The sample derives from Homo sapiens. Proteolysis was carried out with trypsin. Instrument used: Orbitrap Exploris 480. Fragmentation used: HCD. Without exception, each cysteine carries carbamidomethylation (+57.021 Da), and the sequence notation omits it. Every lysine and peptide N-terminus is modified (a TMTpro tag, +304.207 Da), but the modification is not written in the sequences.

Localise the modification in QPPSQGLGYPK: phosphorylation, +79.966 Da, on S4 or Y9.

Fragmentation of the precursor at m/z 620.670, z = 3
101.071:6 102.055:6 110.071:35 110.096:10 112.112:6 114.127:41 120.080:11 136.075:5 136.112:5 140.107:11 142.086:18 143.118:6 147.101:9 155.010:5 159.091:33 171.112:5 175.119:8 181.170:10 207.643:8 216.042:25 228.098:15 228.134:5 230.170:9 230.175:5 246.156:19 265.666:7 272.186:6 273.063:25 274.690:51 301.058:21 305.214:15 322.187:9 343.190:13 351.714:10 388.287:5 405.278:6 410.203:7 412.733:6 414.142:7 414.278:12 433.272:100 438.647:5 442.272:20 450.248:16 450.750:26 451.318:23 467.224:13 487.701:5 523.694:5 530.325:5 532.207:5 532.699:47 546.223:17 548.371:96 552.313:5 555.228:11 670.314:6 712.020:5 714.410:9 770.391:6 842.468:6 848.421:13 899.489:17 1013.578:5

Localized to Y9: QPPSQGLGY(ph)PK. Agreement with b4 at 714.410, y4 at 848.421 and b6 at 899.489 is found for Y9 but not for S4.

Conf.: firm, 99%
Peak labels: 101.071: immonium Q; 136.075: immonium Y; 216.042: immonium Y(ph); 228.134: int. GLG; 274.690: y2++; 305.214: cleaved tag; 405.278: a1; 410.203: int. PPSQ; 414.142: int. LGY(ph); 433.272: b1; 451.318: y1; 467.224: int. PPSQG; 530.325: b2; 548.371: y2; 714.410: b4; 842.468: b5; 848.421: y4; 899.489: b6